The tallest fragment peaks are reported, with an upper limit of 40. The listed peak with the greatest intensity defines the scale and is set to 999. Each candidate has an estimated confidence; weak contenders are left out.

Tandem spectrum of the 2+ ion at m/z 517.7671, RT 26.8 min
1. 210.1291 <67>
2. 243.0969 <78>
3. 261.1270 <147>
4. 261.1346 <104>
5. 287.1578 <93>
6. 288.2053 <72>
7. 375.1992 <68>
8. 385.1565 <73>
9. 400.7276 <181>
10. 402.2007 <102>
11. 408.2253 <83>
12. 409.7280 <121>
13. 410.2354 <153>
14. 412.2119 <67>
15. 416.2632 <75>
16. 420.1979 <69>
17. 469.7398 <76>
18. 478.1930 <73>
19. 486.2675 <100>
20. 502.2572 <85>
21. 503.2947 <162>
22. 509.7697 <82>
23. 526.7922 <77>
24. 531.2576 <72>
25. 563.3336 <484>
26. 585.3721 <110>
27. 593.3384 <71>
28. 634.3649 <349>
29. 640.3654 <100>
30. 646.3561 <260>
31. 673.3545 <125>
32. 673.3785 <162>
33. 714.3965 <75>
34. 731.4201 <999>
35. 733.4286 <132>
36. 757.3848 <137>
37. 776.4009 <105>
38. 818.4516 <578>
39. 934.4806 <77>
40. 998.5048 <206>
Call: TDSPAFQLR (0.99)
Modified residues: none | Chemical formula: C45H71N13O15 | Calculated monoisotopic mass: 1033.5193 Da | Error: +0.4 ppm | Bonds covered: 6 of 8 | Protein match: Peptidase M48 domain-containing protein (BruAb1_0921, Q57DJ9) | Protein positions: 261-269 | Species: Brucella abortus | Precursor neutral mass: 1033.520 Da
Annotated peaks:
m/z 288.2053: y2
m/z 400.7276: y7-18^2
m/z 409.7280: y7^2
m/z 416.2632: y3
m/z 563.3336: y4
m/z 634.3649: y5
m/z 714.3965: y6-17
m/z 731.4201: y6
m/z 818.4516: y7

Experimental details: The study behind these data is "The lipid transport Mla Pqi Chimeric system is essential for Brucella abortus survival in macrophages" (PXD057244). Species of origin: Brucella abortus. Sample details: material: cell lysate; extract: Strep-tag affinity pull-down of MpcA (MagStrep XT beads). Peptides were generated by digestion with trypsin. Instrument: timsTOF Pro.